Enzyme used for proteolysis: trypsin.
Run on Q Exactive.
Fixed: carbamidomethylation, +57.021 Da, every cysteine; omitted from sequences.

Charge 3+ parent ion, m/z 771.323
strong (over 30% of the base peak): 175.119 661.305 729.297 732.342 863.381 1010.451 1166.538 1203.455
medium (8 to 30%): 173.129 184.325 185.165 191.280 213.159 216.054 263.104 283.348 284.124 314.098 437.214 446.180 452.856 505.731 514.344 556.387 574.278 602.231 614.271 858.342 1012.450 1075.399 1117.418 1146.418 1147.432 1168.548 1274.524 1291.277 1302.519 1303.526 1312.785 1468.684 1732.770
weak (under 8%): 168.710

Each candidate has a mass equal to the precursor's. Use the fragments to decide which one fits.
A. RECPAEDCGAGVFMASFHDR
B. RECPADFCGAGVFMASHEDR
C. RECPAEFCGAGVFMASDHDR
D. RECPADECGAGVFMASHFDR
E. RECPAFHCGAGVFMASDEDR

D - RECPADECGAGVFMASHFDR. Matched b and y fragment ions: 16 for A, 4 for B, 3 for C, 18 for D and 3 for E.

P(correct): 0.99
Annotated peaks: y1 175.12 | internal FD 263.10 | internal PAD 284.12 | y3 437.21 | b3 446.18 | y8²⁺ 505.73 | y4 574.28 | b11²⁺ 602.23 | b5 614.27 | y5 661.31 | b6 729.30 | y6 732.34 | b7 858.34 | y7 863.38 | y8 1010.45 | b9 1075.40 | b10 1146.42 | y10 1166.54 | b11 1203.46 | a12 1274.52 | b12 1302.52